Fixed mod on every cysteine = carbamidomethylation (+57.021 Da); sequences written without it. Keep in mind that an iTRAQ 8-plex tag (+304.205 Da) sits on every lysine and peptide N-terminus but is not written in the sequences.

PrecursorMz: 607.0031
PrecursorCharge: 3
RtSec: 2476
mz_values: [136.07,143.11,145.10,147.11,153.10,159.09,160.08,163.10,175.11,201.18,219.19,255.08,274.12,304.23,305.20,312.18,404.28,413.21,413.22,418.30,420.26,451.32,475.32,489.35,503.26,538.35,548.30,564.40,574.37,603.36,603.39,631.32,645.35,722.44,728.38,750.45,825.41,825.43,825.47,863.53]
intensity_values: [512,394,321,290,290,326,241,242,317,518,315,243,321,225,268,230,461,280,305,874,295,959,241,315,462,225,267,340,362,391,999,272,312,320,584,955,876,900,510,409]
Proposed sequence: LANFLMPPQSSGPR, 0.99
Mods: only the fixed ones | Formula: C74[13C]7H131N22[15N]O22S | Precursor mass error: +6.0 ppm | Share of listed intensity explained: 36% | Cleavages seen: 9 of 13 | Measured neutral mass: 1817.987 Da | Order not fixed by the main ion series: S10-R14
Labelled peaks:
| m/z | ion |
|---|---|
| 413.22 | y8^2+ |
| 418.30 | b1 |
| 489.35 | b2 |
| 503.26 | y5 |
| 603.39 | b3 |
| 631.32 | y6 |
| 728.38 | y7 |
| 750.45 | b4 |
| 825.43 | y8 |
| 863.53 | b5 |

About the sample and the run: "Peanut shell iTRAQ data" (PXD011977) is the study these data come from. Biological source: Arachis hypogaea. Protein digestion was performed with trypsin. The instrument in this experiment was TripleTOF 5600.